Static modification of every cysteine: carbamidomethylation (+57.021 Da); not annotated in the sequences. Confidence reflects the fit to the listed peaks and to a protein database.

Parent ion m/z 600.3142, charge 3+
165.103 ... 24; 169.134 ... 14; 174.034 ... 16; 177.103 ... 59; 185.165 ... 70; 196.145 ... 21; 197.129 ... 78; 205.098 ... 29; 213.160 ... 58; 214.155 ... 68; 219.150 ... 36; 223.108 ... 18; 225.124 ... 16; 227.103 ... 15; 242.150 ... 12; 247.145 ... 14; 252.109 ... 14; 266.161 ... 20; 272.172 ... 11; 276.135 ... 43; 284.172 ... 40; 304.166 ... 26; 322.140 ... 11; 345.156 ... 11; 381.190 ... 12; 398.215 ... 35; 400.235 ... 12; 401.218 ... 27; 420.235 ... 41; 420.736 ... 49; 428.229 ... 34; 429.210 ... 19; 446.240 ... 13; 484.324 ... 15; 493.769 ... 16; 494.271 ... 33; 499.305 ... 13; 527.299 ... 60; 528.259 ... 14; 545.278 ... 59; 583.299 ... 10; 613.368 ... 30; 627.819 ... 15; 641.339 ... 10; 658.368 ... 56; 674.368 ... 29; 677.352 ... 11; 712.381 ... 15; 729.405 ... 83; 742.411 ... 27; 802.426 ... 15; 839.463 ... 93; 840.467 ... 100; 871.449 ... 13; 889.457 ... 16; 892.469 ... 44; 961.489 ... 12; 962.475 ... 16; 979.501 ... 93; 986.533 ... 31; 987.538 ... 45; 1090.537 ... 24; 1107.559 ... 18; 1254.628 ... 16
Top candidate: QIGFVFQSYALFNHK
Match confidence: almost certain
PTMs: none; Elemental formula: C87H123N21O21; Calculated monoisotopic mass: 1797.9202 Da; Precursor error: +0.3 ppm; Matched intensity: 55%; Backbone bonds with an ion: 11 of 14; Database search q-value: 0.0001; Precursor neutral mass: 1797.921 Da; Order taken from the database: Q1-I2, G3-F4, H14-K15
Peak labels:
979.501: y8
729.405: y6
214.155: a2
527.299: b5-18
177.103: internal GF-28
545.278: y4
658.368: y5
892.469: y7
276.135: internal FQ
284.172: y2
219.150: internal FV-28
398.215: y3
428.229: b4-18
674.368: b6-18
205.098: internal GF
304.166: internal GFV
1090.537: y9-17
266.161: y2-18
429.210: b4-17
1107.559: y9
225.124: b2-17
962.475: y8-17
889.457: b8-18
802.426: b7-18
627.819: y10^2
712.381: y6-17
252.109: internal NH
528.259: y4-17
247.145: internal FV
446.240: b4
961.489: y8-18
242.150: b2
381.190: y3-17
322.140: internal SYA
677.352: y11^2
641.339: y5-17
Looks chimeric with: LVFPEEVLPR [z=2] - b2 213.160, y2 272.172, y4 484.324, y5 613.368, y6 742.411, y7 839.463, y8 986.533

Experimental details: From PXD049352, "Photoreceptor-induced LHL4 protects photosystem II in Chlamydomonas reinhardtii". This sample is of Chlamydomonas reinhardtii origin. The protease here was trypsin. Which instrument? Orbitrap Exploris 480.